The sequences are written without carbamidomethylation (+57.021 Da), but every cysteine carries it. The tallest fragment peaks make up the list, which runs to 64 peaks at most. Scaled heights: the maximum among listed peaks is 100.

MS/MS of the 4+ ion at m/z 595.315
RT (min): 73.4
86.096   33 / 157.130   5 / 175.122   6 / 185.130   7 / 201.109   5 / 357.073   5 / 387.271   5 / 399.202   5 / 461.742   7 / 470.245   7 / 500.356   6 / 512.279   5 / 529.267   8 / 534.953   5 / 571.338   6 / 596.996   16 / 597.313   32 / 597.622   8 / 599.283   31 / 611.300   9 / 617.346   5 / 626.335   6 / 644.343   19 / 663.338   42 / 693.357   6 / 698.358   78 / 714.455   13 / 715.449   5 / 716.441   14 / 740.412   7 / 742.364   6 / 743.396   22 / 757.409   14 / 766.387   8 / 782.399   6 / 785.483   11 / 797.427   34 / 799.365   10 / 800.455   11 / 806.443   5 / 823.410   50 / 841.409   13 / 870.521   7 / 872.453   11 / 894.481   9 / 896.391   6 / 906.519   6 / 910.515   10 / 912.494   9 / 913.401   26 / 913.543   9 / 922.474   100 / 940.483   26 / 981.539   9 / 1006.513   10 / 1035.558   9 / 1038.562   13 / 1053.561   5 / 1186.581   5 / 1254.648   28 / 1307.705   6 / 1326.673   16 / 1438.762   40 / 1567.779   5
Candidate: EALQRGEGVLADTGALVVETGHR - secure
Elemental formula: C100H168N32O35 | Monoisotopic mass: 2377.2350 Da | Share of listed intensity explained: 58% | Bond coverage: 12 of 22 | Source protein: Phosphoenolpyruvate carboxykinase (ATP) (pckA, C3K4J5) | Position in protein: 20-42 | Measured neutral mass: 2377.231 Da | Order taken from the database: E1-G8, D12-T13, T20-H22
Peak assignments:
86.10: immonium L/I
175.12: y1
185.13: int(AL)
461.74: b9-H2O++
470.25: y4
599.28: y5
663.34: y13++
698.36: y6
766.39: b7-H2O
782.40: b16-H2O++
797.43: y7
823.41: b8-H2O
841.41: b8
910.52: y8
922.47: b9-H2O
940.48: b9
981.54: y9
1035.56: b10-H2O
1038.56: y10
1053.56: b10
1254.65: y12
1438.76: y14

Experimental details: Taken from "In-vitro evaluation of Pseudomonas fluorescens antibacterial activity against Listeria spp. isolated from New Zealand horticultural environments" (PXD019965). Derived from Pseudomonas fluorescens. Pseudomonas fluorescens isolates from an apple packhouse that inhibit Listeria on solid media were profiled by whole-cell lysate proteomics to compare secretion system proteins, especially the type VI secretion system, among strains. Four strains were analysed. Experimental condition: material: cells; medium: BHI broth; time: 24 h growth; extract: whole-cell lysate, tryptic digest. The digest was prepared with trypsin. Instrument used: TripleTOF 6600.